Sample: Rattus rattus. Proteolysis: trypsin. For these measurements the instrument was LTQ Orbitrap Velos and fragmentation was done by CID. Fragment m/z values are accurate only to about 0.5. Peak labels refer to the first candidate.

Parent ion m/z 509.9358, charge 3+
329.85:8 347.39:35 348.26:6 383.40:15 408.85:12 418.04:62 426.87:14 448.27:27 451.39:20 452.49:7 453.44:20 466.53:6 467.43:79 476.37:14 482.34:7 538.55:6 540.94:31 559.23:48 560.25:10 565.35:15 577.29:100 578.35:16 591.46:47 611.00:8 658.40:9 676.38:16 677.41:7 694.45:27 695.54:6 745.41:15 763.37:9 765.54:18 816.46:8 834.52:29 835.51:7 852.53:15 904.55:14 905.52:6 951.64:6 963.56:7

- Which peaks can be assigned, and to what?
  y(3) +GDR (347.39); y(4) +T (448.27); y(5) +E (577.29); y(6) +V (676.38); y(7) +S (763.37); y(8)++ +A (418.04); y(9) +E (963.56); y(9)++ (482.34); b(2) +(itraq8)-LF (565.35); b(3) +E (694.45); b(4) +A (765.54); b(4)++ (383.40); b(5) +S (852.53); b(5)++ (426.87); b(6) +V (951.64); b(6)++ (476.37); b(7)++ +E (540.94); b(8)++ +T (591.46); y(6)-H2O (658.40); y(6)-H2O++ (329.85); y(7)-H2O (745.41); y(8)-H2O (816.46); y(8)-H2O++ (408.85); b(6)-H2O++ (467.43); b(9)-H2O++ (611.00); y(8) or b(5)-H2O (834.52); y(5) isotope (578.35); b(3) isotope (695.54)

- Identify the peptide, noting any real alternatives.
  {"(itraq8)-LFEASVETGDR": "99%"}

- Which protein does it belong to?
  Cytosol aminopeptidase (Lap3, Q68FS4, Rattus norvegicus), residues 418 to 428.

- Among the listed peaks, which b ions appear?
  b2, b3, b4, b5, b6, b7 and b8.

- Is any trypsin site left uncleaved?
  No missed cleavages.